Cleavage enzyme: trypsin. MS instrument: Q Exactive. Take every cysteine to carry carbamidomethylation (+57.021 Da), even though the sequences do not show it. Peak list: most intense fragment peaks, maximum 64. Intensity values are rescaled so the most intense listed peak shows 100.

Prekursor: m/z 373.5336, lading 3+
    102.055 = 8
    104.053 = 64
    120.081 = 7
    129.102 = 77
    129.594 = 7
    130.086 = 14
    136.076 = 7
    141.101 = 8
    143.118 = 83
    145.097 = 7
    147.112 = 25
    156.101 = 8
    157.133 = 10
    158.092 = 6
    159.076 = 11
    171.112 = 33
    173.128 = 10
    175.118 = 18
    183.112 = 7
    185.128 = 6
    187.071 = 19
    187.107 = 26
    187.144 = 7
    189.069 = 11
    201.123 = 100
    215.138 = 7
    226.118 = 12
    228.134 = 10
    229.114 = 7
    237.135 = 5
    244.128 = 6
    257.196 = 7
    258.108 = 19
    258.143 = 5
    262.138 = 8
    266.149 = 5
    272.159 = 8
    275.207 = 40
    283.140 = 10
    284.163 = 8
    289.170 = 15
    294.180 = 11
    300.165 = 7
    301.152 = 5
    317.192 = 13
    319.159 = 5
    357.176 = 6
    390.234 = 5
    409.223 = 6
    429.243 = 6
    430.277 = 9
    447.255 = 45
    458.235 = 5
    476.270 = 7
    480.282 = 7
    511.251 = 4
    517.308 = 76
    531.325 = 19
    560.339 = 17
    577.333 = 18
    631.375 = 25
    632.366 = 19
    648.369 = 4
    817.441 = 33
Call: MGLGEAIGDKK [secure]
Molecular formula: C47H83N13O16S
Precursor error: -1.0 ppm
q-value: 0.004
Cleavage: one end was not made by the enzyme
Residues the ladder does not order: M1-G2, G4-E5
Labelled peaks: y1-H2O 129.10 | immonium M 104.05 | y4 447.26 | y2 275.21 | y8 817.44 | y3-NH3++ 187.11 | y1 147.11 | y6 631.38 | int(GEA) 258.11 | y5 560.34 | y1-NH3 130.09 | b2 189.07 | int(GLG) 228.13 | immonium E 102.06 | y5-NH3++ 272.16 | y2-H2O 257.20 | y2-NH3++ 129.59 | y4-H2O 429.24 | y8++ 409.22 | int(GLGE) 357.18 | int(GDK) 301.15 | y3 390.23